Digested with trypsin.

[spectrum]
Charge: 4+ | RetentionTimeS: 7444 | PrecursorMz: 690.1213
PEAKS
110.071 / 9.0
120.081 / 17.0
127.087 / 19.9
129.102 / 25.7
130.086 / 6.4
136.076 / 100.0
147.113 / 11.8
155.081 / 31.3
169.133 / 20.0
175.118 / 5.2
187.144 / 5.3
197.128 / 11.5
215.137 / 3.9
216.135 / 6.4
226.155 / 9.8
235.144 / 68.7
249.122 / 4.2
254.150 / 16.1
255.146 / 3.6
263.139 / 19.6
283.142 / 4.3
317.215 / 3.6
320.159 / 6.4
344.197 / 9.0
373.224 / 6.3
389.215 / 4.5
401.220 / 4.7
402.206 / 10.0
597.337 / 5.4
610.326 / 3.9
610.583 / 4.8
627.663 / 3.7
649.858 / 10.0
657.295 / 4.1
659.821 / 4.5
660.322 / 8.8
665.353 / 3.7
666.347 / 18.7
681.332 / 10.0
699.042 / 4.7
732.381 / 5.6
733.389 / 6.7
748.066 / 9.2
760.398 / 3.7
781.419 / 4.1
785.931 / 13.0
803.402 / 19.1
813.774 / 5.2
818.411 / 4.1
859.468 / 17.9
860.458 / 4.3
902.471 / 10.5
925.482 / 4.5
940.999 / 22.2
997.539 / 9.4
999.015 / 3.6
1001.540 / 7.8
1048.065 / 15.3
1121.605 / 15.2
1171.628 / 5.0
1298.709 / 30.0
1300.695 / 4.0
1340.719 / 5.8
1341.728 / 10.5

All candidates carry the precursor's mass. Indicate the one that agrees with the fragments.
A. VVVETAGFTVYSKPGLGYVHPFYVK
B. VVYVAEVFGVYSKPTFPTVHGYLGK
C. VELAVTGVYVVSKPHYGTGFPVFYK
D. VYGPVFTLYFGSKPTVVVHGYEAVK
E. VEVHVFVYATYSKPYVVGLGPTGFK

Answer: D (VYGPVFTLYFGSKPTVVVHGYEAVK).

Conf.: high
Explained peaks: 147.11 (y1), 317.22 (y3), 666.35 (y6), 803.40 (y7), 402.21 (y7(2+)), 902.47 (y8), 1001.54 (y9), 401.22 (y11(3+)), 1298.71 (y12), 649.86 (y12(2+)), 785.93 (y15(2+)), 859.47 (y16(2+)), 941.00 (y17(2+)), 627.66 (y17(3+)), 997.54 (y18(2+)), 1048.07 (y19(2+)), 699.04 (y19(3+)), 1121.61 (y20(2+)), 748.07 (y20(3+)), 665.35 (y24(4+)), 263.14 (b2), 320.16 (b3), 129.10 (y1-H2O), 130.09 (y1-NH3), 235.14 (a2), 127.09 (int(GP-CO)), 155.08 (int(GP)), 169.13 (int(PV-CO)), 187.14 (int(TL-CO)), 197.13 (int(PV)), 215.14 (int(TL)), 216.14 (int(SK)), 226.16 (int(KP)), 249.12 (int(FT)), 254.15 (int(GPV)), 344.20 (int(PVF)), 110.07 (H immonium), 120.08 (F immonium), 136.08 (Y immonium)